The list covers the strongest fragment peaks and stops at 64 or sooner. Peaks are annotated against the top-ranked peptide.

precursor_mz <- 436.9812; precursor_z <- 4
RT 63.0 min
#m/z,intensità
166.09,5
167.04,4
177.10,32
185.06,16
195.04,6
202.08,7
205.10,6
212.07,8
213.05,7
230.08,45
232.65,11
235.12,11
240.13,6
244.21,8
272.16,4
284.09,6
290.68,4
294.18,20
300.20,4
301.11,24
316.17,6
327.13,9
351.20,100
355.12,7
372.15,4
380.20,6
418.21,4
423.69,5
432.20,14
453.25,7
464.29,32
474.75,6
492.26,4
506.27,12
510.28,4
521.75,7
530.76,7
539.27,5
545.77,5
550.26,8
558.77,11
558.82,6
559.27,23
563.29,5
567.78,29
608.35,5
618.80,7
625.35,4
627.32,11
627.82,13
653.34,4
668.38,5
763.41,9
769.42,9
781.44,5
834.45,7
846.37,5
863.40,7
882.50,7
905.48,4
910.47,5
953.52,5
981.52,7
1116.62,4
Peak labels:
internal-GF-CO	177.10
a2	202.08
internal-GF	205.10
b2-H2O	212.07
b2-NH3	213.05
b2	230.08
y4++	232.65
internal-PH	235.12
internal-LTG	272.16
b3-NH3	284.09
y2	294.18
b3	301.11
y3	351.20
b4-NH3	355.12
b4	372.15
b8-NH3++	423.69
b8++	432.20
y4	464.29
internal-EKPH	492.26
internal-PHLTG	506.27
y9++	510.28
b10-NH3++	530.76
b10++	539.27
y10++	558.82
b11-NH3++	559.27
b11++	567.78
internal-PHLTGF	653.34
y6	668.38
y7	769.42
b8-NH3	846.37
b8	863.40
y8	882.50
y10	1116.62
Peptide: DNAAEKPHLTGFLGFK (confidence 0.99)
PTMs: none | Formula: C80H121N21O23 | Monoisotopic mass: 1743.8944 Da | Mass error: +0.7 ppm | Bonds covered: 12 of 15 | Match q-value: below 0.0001 | Neutral mass: 1743.896 Da | Stretches of unproven order: D1-N2, E5-K6, F15-K16

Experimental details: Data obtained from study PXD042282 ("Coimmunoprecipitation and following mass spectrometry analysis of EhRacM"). The material is from Entamoeba histolytica HM-1:IMSS. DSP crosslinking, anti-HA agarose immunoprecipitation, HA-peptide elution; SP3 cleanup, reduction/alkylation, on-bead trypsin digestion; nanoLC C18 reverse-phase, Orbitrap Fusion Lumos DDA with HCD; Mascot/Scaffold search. Sample details: strain: HM-1:IMSS; material: trophozoites; genotype: empty vector (pEhEx-HA mock); treatment: DSP crosslinking; medium: BIS medium; extract: anti-HA co-immunoprecipitation eluate. The peptides result from digestion with trypsin. Spectra were acquired on Orbitrap Fusion Lumos.